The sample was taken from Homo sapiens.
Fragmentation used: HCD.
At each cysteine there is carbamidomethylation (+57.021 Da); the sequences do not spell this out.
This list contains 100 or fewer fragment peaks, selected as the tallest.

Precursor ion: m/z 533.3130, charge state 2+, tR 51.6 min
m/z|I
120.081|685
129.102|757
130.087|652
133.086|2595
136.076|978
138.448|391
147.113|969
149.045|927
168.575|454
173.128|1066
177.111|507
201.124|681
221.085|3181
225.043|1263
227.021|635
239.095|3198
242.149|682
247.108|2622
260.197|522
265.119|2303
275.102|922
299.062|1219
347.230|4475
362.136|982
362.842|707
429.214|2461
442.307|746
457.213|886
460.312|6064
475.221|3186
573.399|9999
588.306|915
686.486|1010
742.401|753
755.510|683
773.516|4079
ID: EYSLLLSIK
ID confidence: 99%
Explained intensity: 64%
Bond coverage: 7 of 8
Taxon: Homo sapiens
Fragment assignments: 147.113 is y1 | 260.197 is y2 | 347.230 is y3 | 460.312 is y4 | 573.399 is y5 | 686.486 is y6 | 773.516 is y7 | 129.102 is y1-H2O | 130.087 is y1-NH3 | 442.307 is y4-H2O | 755.510 is y7-H2O | 275.102 is b2-H2O | 362.136 is b3-H2O | 475.221 is b4-H2O | 588.306 is b5-H2O | 265.119 is a2 | 173.128 is SL-CO internal | 201.124 is SL internal | 136.076 is imm Y